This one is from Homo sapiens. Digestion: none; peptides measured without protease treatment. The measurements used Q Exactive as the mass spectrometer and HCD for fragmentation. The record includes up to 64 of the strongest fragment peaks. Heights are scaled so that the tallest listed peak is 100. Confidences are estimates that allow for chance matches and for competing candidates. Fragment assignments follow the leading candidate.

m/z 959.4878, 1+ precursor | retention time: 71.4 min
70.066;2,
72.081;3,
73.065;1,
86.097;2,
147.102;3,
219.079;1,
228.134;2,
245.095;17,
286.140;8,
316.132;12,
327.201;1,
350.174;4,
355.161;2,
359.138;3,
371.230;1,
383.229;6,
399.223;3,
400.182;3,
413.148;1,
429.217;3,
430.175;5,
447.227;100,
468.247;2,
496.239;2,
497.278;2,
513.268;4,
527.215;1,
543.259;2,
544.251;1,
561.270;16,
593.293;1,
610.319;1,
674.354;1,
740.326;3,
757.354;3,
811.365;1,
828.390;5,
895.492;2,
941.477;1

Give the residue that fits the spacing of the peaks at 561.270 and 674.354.
The peaks are 113.084 apart, matching leucine or isoleucine (L/I) with residue mass 113.084.

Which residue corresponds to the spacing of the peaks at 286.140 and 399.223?
Observed 113.083, residue mass 113.084, matched to leucine or isoleucine (L/I).

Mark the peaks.
| m/z | ion |
|---|---|
| 447.227 | y4 |
| 245.095 | int(PM(+15.99)) |
| 561.270 | y5 |
| 316.132 | int(PM(+15.99)A) |
| 286.140 | b3 |
| 383.229 | y4-64 |
| 430.175 | int(NPM(+15.99)A) |
| 828.390 | b8 |
| 350.174 | y3 |
| 513.268 | b5 |
| 740.326 | b7-17 |
| 72.081 | immonium V |
| 399.223 | b4 |
| 757.354 | b7 |
| 359.138 | int(NPM(+15.99)) |
| 429.217 | y4-18 |
| 496.239 | b5-17 |
| 86.097 | immonium L/I |
| 70.066 | immonium P |
| 895.492 | parent-64 |
| 228.134 | int(IN) |
| 811.365 | b8-17 |
| 593.293 | b6-17 |
| 610.319 | b6 |
| 219.079 | int(M(+15.99)A) |
| 327.201 | int(VIN) |
| 674.354 | y6 |
| 371.230 | a4 |
| 941.477 | parent-18 |

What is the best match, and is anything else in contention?
ADVINPM(+15.99)AL - 0.99